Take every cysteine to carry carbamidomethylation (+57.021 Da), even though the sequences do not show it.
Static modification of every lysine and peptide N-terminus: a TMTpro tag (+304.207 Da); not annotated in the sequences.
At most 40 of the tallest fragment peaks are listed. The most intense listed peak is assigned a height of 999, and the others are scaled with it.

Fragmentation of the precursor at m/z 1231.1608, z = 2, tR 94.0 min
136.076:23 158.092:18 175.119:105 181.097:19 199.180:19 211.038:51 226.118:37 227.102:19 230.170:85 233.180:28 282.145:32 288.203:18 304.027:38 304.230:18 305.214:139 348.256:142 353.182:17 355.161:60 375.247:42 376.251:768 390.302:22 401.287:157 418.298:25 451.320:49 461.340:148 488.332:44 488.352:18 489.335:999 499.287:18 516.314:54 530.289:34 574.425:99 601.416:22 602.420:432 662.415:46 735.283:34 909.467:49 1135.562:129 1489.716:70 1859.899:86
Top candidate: ALIPTTAPQEPETYEDIIR
Est. probability: 0.99
Competing matches: n/a
Theoretical neutral mass: 2460.3073 Da
Precursor error: -0.1 ppm
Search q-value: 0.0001
Residues the ladder does not order: P4-A7, P8-E10, P11-E12, T13-E15
Identified fragments: y1 (175.12), y2 (288.20), y3 (401.29), y4 (516.31), y7 (909.47), y9 (1135.56), y12 (1489.72), y16 (1859.90), b1 (376.25), b2 (489.34), b3 (602.42), y1-NH3 (158.09), y4-NH3 (499.29), a1 (348.26), a2 (461.34), a3 (574.43), int(PQ) (226.12), int(EP) (227.10), int(PQE) (355.16), int(PETYED) (735.28), imm Y (136.08), tag ion (305.21)

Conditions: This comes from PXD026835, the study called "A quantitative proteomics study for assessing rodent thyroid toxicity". Species: Rattus norvegicus. Experimental condition: strain: Wistar (RjHan:WI), male; material: liver; fraction: 2. Digestion enzyme: trypsin. Instrument: Q Exactive HF, HCD.